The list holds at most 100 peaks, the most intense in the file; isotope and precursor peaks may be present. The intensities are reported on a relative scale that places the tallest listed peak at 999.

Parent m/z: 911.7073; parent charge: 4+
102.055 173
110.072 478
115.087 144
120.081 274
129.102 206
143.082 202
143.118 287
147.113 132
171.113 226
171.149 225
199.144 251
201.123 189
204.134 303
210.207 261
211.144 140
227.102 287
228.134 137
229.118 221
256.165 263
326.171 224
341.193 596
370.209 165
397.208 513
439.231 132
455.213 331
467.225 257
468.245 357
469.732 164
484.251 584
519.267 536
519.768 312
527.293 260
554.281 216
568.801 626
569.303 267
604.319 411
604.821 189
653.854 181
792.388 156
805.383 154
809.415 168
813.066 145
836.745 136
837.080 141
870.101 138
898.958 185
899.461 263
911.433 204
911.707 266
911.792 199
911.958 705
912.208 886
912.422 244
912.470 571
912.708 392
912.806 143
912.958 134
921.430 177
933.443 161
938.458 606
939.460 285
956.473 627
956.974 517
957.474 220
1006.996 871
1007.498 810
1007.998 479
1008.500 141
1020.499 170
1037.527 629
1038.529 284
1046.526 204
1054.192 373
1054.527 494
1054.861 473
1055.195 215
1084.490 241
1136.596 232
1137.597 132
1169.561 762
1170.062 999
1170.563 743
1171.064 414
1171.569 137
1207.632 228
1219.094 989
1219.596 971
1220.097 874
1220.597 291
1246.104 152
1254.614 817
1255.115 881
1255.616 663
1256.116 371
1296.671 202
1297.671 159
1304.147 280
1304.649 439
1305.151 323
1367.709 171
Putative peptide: AALNNPEVEVVAVN[-17.0265]DLTDANMLAHLLQYDSVHGK, 70%
Ions assigned: 102.06 imm. E | 110.07 imm. H | 115.09 a2 | 129.10 y1-H2O | 143.08 b2 | 143.12 internal-VA-CO | 147.11 y1 | 171.11 internal-VA | 171.15 internal-VV-CO | 199.14 internal-VV | 201.12 internal-EV-CO | 204.13 y2 | 227.10 internal-PE | 228.13 internal-LN | 229.12 internal-EV | 256.17 b3 | 326.17 internal-PEV | 341.19 y3 | 370.21 b4 | 439.23 internal-LNNP | 455.21 internal-PEVE | 467.23 y8^2+ | 484.25 b5 | 527.29 y5 | 554.28 internal-PEVEV | 792.39 b8-NH3 | 805.38 y7 | 809.42 b8 | 813.07 y22^3+ | 836.75 y23^3+ | 837.08 y23^3+ isotope | 898.96 y16^2+ | 899.46 y16^2+ isotope | 911.71 prec^4+ | 911.96 prec^4+ isotope | 912.21 prec^4+ 2nd isotope | 921.43 b9-NH3 | 933.44 y8 | 938.46 b9 | 939.46 b9 isotope | 956.47 y17^2+ | 956.97 y17^2+ isotope | 957.47 y17^2+ 2nd isotope | 1007.00 y18^2+ | 1007.50 y18^2+ isotope | 1008.00 y18^2+ 2nd isotope | 1008.50 y18^2+ 3rd isotope | 1020.50 b10-NH3 | 1037.53 b10 | 1038.53 b10 isotope | 1046.53 y9 | 1054.19 y29^3+ | 1054.53 y29^3+ isotope | 1054.86 y29^3+ 2nd isotope | 1055.20 y29^3+ 3rd isotope | 1136.60 b11 | 1137.60 b11 isotope | 1169.56 y21^2+ | 1170.06 y21^2+ isotope | 1170.56 y21^2+ 2nd isotope | 1171.06 y21^2+ 3rd isotope | 1207.63 b12 | 1219.09 y22^2+ | 1219.60 y22^2+ isotope | 1220.10 y22^2+ 2nd isotope | 1220.60 y22^2+ 3rd isotope | 1246.10 y23-NH3^2+ | 1254.61 y23^2+ | 1255.12 y23^2+ isotope | 1255.62 y23^2+ 2nd isotope | 1256.12 y23^2+ 3rd isotope | 1296.67 y11 | 1297.67 y11 isotope | 1304.15 y24^2+ | 1304.65 y24^2+ isotope | 1305.15 y24^2+ 2nd isotope | 1367.71 y12

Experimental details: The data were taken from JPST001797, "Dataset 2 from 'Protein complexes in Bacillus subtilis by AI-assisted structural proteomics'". Species of origin: Bacillus subtilis subsp. subtilis str. 168. Whole-cell crosslinking mass spectrometry maps protein-protein interactions in Bacillus subtilis. Cells were crosslinked in suspension with the cleavable crosslinker DSSO, lysed, and this dataset covers the cell debris (insoluble) proteome, digested, enriched and fractionated by strong cation exchange and peptide size exclusion chromatography. Interactions were used to validate AlphaFold-Multimer structural models. Sample details: strain: 168; material: cell debris (insoluble fraction); treatment: in-cell crosslinking with DSSO; fraction: SCX 5, SEC 7. Enzyme used for proteolysis: trypsin. Measurements were performed with Q Exactive HF as the instrument.